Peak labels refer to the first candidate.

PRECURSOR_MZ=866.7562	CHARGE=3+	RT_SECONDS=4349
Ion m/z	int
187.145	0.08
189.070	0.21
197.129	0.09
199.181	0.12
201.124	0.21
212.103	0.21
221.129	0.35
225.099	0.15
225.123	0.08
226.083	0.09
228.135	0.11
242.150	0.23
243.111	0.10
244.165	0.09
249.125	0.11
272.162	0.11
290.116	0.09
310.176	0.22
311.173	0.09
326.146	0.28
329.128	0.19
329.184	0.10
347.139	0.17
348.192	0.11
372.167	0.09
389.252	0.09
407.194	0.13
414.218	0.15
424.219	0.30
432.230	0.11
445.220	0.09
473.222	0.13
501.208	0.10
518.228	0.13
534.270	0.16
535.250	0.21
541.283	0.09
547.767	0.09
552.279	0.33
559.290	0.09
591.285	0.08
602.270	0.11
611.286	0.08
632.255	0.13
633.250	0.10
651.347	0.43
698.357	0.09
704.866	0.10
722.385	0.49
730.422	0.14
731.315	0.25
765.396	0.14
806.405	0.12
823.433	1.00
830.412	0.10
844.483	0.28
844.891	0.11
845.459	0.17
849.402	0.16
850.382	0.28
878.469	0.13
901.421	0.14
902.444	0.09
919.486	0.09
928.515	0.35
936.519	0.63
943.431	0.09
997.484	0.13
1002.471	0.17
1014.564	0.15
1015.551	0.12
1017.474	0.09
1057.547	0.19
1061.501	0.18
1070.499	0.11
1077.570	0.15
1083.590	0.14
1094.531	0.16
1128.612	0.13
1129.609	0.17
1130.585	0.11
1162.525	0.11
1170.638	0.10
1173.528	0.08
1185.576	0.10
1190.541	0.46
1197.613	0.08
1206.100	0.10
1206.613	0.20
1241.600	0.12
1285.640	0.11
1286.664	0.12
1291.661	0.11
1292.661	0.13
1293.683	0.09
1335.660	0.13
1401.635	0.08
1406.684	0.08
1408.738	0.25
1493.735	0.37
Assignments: 310.176: y(2); 424.219: y(3); 552.279: y(4); 651.347: y(5); 722.385: y(6); 823.433: y(7); 936.519: y(8); 1083.590: y(9); 1197.613: y(10); 1408.738: y(12); 704.866: y(12)++; 189.070: b(2); 290.116: b(3); 347.139: b(4); 559.290: b(6); 1061.501: b(10); 1190.541: b(11); 1401.635: b(13); 407.194: y(3)-NH3; 534.270: y(4)-H2O; 535.250: y(4)-NH3; 806.405: y(7)-NH3; 919.486: y(8)-NH3; 1293.683: y(11)-H2O; 902.444: y(15)-H2O++; 329.128: b(4)-H2O; 541.283: b(6)-H2O; 272.162: int TGI; 326.146: int PNN; 372.167: int SHF; 501.208: int SHFE
Top candidate: GMTGIVMSHFEPNNFLTAVQNYK
Certainty: 99%
Elemental formula: C116H176N30O34S2 | Calculated monoisotopic mass: 2597.2407 Da | Backbone bonds with an ion: 15 of 22 | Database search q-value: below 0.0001 | Measured neutral mass: 2597.247 Da | Stretches of unproven order: G1-M2, I5-V6, M7-F10, P12-N13, Y22-K23

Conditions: Digested with trypsin. Fragmentation was done with HCD.